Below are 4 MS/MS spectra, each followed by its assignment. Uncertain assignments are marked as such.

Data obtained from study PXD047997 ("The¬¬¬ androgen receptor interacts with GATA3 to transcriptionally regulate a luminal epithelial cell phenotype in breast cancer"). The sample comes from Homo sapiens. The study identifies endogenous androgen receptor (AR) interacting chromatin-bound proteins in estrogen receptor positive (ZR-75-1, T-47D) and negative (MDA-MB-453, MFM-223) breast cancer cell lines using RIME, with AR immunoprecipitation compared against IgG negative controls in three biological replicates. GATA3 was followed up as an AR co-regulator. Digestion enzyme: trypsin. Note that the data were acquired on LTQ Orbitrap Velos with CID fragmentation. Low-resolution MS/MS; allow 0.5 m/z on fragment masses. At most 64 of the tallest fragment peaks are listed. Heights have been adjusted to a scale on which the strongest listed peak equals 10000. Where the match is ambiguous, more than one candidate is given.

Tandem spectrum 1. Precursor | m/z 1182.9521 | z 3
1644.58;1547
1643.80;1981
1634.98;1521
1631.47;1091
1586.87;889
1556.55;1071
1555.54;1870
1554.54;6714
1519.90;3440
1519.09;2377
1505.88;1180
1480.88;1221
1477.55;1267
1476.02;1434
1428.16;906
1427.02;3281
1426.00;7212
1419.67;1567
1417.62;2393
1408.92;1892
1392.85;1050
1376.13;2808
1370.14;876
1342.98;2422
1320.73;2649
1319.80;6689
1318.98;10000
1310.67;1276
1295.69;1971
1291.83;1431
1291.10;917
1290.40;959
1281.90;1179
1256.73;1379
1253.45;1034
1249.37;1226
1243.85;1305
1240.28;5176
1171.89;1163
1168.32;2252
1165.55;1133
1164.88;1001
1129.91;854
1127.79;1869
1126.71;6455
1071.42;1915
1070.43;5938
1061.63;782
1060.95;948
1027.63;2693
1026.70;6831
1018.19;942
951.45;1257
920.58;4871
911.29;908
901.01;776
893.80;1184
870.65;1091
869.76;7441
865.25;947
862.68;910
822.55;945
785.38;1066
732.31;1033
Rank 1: unidentified

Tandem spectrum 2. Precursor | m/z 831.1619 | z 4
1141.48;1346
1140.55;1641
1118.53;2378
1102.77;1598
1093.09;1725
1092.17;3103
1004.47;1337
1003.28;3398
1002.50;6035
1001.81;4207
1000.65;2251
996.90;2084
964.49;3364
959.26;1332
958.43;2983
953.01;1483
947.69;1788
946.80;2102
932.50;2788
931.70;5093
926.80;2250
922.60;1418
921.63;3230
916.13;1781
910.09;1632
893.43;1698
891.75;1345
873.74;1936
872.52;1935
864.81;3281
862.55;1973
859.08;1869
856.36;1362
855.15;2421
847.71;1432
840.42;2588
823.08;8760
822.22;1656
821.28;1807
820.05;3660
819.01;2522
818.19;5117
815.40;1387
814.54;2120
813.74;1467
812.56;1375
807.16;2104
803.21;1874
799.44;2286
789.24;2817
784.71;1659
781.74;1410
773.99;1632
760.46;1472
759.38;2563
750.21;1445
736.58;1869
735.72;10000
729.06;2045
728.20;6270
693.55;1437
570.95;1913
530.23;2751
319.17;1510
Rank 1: no peptide assigned

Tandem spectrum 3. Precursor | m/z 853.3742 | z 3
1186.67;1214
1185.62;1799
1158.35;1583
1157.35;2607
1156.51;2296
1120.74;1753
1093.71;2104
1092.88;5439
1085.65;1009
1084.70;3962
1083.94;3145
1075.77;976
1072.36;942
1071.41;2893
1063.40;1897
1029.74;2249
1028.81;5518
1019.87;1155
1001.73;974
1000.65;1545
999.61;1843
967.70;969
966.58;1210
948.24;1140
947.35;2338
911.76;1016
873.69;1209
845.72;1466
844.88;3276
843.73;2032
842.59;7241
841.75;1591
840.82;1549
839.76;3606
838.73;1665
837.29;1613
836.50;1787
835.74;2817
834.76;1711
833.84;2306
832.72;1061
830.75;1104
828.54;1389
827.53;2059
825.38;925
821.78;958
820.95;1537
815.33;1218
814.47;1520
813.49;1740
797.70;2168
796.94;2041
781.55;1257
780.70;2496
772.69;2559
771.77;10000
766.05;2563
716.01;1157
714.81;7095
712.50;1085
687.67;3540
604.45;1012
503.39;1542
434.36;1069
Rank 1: not identified

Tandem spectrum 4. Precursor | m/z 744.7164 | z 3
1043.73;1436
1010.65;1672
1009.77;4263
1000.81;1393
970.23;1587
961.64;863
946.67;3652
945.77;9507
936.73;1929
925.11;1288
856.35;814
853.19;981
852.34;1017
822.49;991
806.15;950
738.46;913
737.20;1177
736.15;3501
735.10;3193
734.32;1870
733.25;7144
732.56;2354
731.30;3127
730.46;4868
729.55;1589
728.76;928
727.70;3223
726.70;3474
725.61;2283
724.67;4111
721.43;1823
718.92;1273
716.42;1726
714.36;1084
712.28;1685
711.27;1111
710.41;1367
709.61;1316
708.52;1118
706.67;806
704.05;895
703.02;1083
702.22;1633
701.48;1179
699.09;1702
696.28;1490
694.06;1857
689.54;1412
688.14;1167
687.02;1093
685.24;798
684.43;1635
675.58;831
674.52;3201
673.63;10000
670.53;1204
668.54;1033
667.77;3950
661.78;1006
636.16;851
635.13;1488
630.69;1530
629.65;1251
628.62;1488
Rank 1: TLKGETTTEAVDAATAEKVFK, carrying a sodium ion in place of a proton (+21.982 Da) at an undetermined site
Chance of being right: 90%
Competing matches: nothing close
Explained peaks:
670.53 → b(13)²⁺
673.63 → y(19)³⁺
721.43 → y(6)
822.49 → y(7)
945.77 → y(18)²⁺
970.23 → b(19)²⁺
1009.77 → y(19)²⁺
1043.73 → b(20)²⁺